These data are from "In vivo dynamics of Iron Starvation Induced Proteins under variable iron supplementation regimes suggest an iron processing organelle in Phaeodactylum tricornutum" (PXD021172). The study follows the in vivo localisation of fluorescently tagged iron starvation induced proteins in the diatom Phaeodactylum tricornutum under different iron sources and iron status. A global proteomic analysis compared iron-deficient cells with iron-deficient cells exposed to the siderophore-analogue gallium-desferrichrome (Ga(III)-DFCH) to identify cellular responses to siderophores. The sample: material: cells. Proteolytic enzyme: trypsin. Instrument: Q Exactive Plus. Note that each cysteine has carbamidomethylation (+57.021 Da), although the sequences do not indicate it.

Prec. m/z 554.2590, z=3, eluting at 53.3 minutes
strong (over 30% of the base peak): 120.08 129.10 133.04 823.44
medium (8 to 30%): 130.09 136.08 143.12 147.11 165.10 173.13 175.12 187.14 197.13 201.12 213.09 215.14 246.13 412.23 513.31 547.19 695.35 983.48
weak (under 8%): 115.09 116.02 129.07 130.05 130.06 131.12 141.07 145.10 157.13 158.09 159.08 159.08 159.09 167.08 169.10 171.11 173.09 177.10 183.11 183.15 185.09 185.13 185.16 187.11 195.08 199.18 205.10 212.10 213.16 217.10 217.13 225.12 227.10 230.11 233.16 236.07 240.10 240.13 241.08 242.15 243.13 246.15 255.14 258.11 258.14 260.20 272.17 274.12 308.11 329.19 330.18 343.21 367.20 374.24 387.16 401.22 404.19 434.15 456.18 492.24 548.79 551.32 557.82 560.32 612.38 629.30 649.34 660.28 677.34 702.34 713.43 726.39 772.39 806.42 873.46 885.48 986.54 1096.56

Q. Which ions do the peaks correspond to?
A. [(120.08, "imm F"), (129.10, "y1-18"), (130.09, "y1-17"), (133.04, "imm C(cam)"), (147.11, "y1"), (230.11, "a2"), (240.10, "b2-18"), (241.08, "b2-17"), (258.11, "b2"), (258.14, "y2-18"), (387.16, "b3-18"), (412.23, "y6(2+)"), (434.15, "int(CLC)"), (492.24, "y7(2+)"), (547.19, "b4-18"), (548.79, "y8(2+)"), (660.28, "b5-18"), (677.34, "int(PFRFE)"), (702.34, "y10(2+)"), (726.39, "y5"), (806.42, "y6-17"), (823.44, "y6"), (983.48, "y7"), (1096.56, "y8")]

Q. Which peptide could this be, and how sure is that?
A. QEFCLCPFRFEK [99%]

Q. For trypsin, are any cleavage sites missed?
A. Yes; the enzyme missed 1, after R9.